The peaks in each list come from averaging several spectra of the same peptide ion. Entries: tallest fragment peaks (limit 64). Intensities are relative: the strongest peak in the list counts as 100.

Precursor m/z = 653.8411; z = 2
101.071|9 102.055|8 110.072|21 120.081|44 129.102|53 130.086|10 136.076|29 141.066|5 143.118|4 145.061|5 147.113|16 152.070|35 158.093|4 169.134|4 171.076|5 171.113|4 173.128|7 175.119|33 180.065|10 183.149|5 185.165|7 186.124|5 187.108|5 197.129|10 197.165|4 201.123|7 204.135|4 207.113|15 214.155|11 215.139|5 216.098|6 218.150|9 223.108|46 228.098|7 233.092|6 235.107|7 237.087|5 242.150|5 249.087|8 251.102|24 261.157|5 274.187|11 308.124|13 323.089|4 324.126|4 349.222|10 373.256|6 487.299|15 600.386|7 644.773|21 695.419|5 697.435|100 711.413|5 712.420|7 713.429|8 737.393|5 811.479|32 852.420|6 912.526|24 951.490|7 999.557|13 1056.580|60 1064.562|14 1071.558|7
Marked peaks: y1 175.119, y2 274.187, y3 373.256, y4 487.299, y5 600.386, y6 697.435, y6++ 349.222, y7 811.479, y8 912.526, y9 999.557, y10 1056.580, b2 251.102, b3 308.124, y1-NH3 158.093, b2-H2O 233.092, a2 223.108, internal GS 145.061, internal TN 216.098, internal Y[Oxidation]G 237.087, immonium Y 136.076
Best match: AY[Oxidation]GSTNPINVVR
Est. probability: 99%
Modifications: oxidation on Y2; Theoretical neutral mass: 1305.6677 Da; Share of listed intensity explained: 50%; Bond coverage: 10 of 11; Protein match: Small ribosomal subunit protein uS5 (rpsE, P0A7W1); Location: 127-138; Order not shown by the fragments: A1-Y2

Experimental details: Sample source (organism): Escherichia coli. The data were collected using HCD fragmentation.